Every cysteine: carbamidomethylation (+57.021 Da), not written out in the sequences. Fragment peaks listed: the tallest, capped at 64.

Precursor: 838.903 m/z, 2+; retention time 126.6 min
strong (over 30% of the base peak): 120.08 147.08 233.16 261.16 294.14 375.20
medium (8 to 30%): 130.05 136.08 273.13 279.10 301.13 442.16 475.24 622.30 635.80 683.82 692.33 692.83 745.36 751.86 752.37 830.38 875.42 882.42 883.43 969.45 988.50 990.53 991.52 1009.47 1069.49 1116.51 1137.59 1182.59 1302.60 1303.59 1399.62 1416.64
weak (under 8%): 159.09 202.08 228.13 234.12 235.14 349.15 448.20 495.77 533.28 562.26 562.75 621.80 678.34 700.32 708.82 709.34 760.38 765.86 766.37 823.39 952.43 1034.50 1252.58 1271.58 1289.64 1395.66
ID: FINWFSHHLSNFQ (very high, 99%)
Modifications: none | Share of listed intensity explained: 69% | Taxon: Homo sapiens | Measured neutral mass: 1675.791 Da | Residues the ladder does not order: F1-I2, S10-N11
Annotated peaks: 147.08 y1 | 294.14 y2 | 745.36 y6 | 882.42 y7 | 969.45 y8 | 1116.51 y9 | 1302.60 y10 | 1416.64 y11 | 708.82 y11++ | 261.16 b2 | 375.20 b3 | 1069.49 b8 | 1182.59 b9 | 692.33 b11++ | 765.86 b12++ | 130.05 y1-NH3 | 952.43 y8-NH3 | 1399.62 y11-NH3 | 700.32 y11-NH3++ | 1252.58 b10-NH3 | 683.82 b11-NH3++ | 233.16 a2 | 830.38 p-NH3++ | 202.08 SN internal | 228.13 IN internal | 273.13 NW-CO internal | 301.13 NW internal | 349.15 SNF internal | 448.20 NWF internal | 475.24 SHHL internal | 120.08 F immonium | 159.09 W immonium | 692.83 b11++ iso1 | 883.43 y7 iso1

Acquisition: Source organism: Homo sapiens. Fragmentation was carried out by HCD.